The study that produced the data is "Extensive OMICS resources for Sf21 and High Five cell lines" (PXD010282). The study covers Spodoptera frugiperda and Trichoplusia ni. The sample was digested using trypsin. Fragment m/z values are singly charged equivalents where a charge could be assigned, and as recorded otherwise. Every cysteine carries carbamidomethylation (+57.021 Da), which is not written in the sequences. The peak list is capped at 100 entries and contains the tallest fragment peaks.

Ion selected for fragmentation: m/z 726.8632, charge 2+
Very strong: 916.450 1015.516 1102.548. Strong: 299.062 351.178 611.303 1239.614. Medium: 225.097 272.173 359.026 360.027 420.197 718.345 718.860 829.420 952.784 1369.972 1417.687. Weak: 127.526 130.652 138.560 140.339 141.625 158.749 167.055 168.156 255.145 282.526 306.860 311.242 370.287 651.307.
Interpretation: VNHSVSSNNELPR
Estimated confidence: 0.99
Not ruled out: none close
Calculated monoisotopic mass: 1451.7117 Da; Precursor error: +0.1 ppm; Taxon: Trichoplusia ni; Residues the ladder does not order: V1-N2, S7-L11, P12-R13
Fragment annotation:
y2: 272.17
y7: 829.42
y8: 916.45
y9: 1015.52
y10: 1102.55
y11: 1239.61
b3: 351.18
y2-NH3: 255.15
b4-H2O: 420.20
parent-NH3++: 718.35
internal HS: 225.10